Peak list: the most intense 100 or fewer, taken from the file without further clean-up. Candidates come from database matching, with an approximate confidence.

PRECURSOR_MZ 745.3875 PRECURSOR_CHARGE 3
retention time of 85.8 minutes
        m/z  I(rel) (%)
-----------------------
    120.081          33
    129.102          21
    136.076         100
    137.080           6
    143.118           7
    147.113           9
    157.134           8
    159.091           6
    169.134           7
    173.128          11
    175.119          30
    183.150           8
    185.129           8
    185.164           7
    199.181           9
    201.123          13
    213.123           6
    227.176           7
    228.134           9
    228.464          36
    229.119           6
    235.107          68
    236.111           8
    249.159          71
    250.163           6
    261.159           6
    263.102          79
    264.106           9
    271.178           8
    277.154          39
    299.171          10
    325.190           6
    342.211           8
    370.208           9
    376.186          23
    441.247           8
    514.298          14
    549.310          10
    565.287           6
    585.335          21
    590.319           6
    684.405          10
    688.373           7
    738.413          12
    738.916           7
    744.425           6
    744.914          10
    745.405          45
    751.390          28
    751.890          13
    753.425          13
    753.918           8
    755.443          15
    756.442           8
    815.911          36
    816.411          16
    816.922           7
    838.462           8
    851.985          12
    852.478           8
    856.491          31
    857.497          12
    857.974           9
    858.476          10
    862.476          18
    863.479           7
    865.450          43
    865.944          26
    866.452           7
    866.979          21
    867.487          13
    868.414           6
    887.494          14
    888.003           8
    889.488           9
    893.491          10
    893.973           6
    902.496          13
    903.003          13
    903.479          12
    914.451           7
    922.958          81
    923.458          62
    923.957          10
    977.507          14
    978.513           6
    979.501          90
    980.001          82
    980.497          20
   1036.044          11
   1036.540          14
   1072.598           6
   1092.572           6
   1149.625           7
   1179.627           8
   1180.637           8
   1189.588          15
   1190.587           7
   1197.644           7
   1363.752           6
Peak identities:
175.119,y1 +R
549.310,y4 +LFN
862.476,y7 +AIE
977.507,y8 +D
1189.588,y10 +PD
751.390,y13++ +GVR
815.911,y14++ +E
865.450,y15++ +V
922.958,y16++ +D
979.501,y17++ +I
1036.044,y18++ +L
277.154,b2 +YL
914.451,y16-NH3++
249.159,a2
157.134,int AI-CO
185.129,int AI
199.181,int LI-CO
201.123,int ID-CO
227.176,int LI
229.119,int ID
261.159,int LF
120.081,imm F
136.076,imm Y
137.080,imm Y iso1
250.163,a2 iso1
751.890,y13++ iso1
816.411,y14++ iso1
863.479,y7 iso1
865.944,y15++ iso1
866.452,y15++ iso2
923.458,y16++ iso1
923.957,y16++ iso2
978.513,y8 iso1
980.001,y17++ iso1
980.497,y17++ iso2
1036.540,y18++ iso1
1190.587,y10 iso1
Best match: YLIDVEGVRPDDAIELFNR
Confidence: 0.99
PTMs: none
Calculated mass: 2233.1379 Da
Mass error: +1.2 ppm
Explained intensity: 54%
Bond coverage: 11 of 18
Protein match: RNA/RNP complex-1-interacting phosphatase (DUSP11, O75319)
Taxon: Homo sapiens
Measured neutral mass: 2233.141 Da
Residues the ladder does not order: G7-R9, P10-D11, A13-E15, L16-N18

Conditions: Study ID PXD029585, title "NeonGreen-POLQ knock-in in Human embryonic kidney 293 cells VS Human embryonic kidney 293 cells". Taxonomy: Homo sapiens. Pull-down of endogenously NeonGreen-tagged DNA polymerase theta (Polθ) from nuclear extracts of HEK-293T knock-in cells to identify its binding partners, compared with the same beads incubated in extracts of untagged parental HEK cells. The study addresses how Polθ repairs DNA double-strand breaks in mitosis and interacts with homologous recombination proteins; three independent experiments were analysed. Experimental condition: strain: HEK-293T; material: nuclear extract; extract: mNeonGreen-Trap immunoprecipitation. The proteins underwent trypsin digestion. The mass spectrometer used was Orbitrap Exploris 480, with HCD as the fragmentation method.